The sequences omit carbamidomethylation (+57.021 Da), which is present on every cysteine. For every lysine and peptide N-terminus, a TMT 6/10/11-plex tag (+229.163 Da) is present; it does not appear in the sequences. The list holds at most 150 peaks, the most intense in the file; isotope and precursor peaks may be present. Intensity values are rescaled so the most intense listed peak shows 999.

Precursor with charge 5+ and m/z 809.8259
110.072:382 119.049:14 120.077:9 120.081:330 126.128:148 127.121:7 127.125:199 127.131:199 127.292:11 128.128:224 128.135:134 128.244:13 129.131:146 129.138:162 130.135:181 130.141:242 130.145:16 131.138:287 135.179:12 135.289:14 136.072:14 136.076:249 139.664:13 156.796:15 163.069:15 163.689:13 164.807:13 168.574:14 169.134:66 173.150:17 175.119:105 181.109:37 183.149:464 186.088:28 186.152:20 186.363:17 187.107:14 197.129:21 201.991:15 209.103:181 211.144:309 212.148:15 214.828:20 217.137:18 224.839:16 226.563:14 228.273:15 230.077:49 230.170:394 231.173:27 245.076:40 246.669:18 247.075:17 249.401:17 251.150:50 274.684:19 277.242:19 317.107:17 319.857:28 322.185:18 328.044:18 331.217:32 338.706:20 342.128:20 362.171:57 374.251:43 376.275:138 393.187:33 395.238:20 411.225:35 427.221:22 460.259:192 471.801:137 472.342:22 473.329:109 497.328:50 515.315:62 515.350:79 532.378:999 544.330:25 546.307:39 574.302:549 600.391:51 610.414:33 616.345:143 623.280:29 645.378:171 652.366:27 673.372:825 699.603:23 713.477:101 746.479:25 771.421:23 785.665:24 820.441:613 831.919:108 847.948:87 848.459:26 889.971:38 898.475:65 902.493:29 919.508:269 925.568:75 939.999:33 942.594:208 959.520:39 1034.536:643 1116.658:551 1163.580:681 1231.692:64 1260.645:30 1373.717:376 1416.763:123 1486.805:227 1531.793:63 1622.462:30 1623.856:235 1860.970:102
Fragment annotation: 175.12 y1, 532.38 y2, 746.48 y4, 942.59 y6, 471.80 y6²⁺, 515.32 y7²⁺, 1116.66 y8, 1231.69 y9, 616.35 y9²⁺, 1416.76 y11, 1531.79 y12, 831.92 y13²⁺, 331.22 b1, 460.26 b2, 574.30 b3, 673.37 b4, 820.44 b5, 919.51 b6, 1034.54 b7, 1163.58 b8, 1373.72 b10, 1486.81 b11, 1623.86 b12, 847.95 b13²⁺, 898.48 b14²⁺, 515.35 y2-NH3, 925.57 y6-NH3, 889.97 b14-NH3²⁺, 940.00 b15-H2O²⁺, 546.31 a3, 645.38 a4, 169.13 internal PV-CO, 181.11 internal HA-CO, 183.15 internal PL-CO, 186.09 internal NA, 197.13 internal PV, 209.10 internal HA, 211.14 internal PL, 230.08 internal DN, 245.08 internal DE, 247.08 internal MD, 251.15 internal IH, 322.19 internal IHA, 342.13 internal DEP, 362.17 internal FVD, 411.23 internal PVVD, 110.07 imm(H), 120.08 imm(F), 136.08 imm(Y), 230.17 whole tag, 126.13 tag reporter, 127.12 tag reporter, 127.13 tag reporter, 127.13 tag reporter, 128.13 tag reporter, 128.14 tag reporter, 129.13 tag reporter, 129.14 tag reporter, 130.14 tag reporter, 130.14 tag reporter, 130.15 tag reporter, 131.14 tag reporter, 212.15 internal PL isotope, 231.17 whole tag isotope
Rank 1: TENVFVDEPLIHATTYIPLMDNADSSPVVDKR
Estimated confidence: 99%
Mods: only the fixed ones; Elemental formula: C174[13C]8H288N42[15N]2O57S; Monoisotopic mass: 4044.0920 Da; Mass error: +0.3 ppm; Share of listed intensity explained: 89%; Cleavages seen: 23 of 31; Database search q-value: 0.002; From protein: Kinectin (KTN1, Q86UP2); Residues: 218-249; Order not fixed by the main ion series: P9-L10, T15-L19, N22-A23, P27-V28, V29-D30

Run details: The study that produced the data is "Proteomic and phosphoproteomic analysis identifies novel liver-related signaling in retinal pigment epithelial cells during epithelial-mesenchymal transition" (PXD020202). The sample is from Homo sapiens. The sample: strain: hiPSC-derived retinal pigment epithelium (from IMR-90 fibroblast iPSCs); material: cells. Digestion enzyme: trypsin. The instrument used was Q Exactive. Charge deconvolution was applied to those fragments whose charge was readable.